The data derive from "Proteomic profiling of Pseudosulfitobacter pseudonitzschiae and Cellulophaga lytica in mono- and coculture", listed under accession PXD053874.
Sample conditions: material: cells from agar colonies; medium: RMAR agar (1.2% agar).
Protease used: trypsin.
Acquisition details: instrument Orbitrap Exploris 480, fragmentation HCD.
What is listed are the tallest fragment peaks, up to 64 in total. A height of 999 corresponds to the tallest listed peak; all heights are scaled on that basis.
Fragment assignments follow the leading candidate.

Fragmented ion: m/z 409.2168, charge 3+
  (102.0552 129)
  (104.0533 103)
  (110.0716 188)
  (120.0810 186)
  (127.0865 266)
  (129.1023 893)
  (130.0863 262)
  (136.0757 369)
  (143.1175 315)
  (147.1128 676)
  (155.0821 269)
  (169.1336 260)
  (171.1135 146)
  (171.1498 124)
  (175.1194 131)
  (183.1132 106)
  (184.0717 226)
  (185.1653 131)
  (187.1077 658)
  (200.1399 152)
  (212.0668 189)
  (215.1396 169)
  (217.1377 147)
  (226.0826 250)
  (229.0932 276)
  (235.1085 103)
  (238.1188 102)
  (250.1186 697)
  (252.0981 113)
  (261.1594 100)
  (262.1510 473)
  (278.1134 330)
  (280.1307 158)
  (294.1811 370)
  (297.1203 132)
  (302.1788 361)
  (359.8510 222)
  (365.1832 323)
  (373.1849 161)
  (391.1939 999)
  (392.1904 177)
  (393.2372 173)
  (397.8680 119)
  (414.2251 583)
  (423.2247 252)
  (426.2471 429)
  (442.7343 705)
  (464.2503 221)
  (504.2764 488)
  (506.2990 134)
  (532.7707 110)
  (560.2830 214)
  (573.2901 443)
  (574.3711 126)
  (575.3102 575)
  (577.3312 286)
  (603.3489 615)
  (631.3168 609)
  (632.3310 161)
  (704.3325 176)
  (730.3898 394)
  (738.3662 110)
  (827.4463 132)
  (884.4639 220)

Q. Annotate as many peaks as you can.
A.
- y1, 147.11
- y3, 423.22
- y4, 560.28
- y5, 631.32
- y6, 730.39
- y7, 827.45
- y7++, 414.23
- y8, 884.46
- y8++, 442.73
- b2, 229.09
- y1-H2O, 129.10
- y1-NH3, 130.09
- b2-NH3, 212.07
- immonium E, 102.06
- immonium H, 110.07
- immonium F, 120.08

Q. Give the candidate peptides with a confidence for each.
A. NNIGPVAHFEK
Confidence: 0.99

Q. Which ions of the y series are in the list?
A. y1, y3, y4, y5, y6, y7 and y8.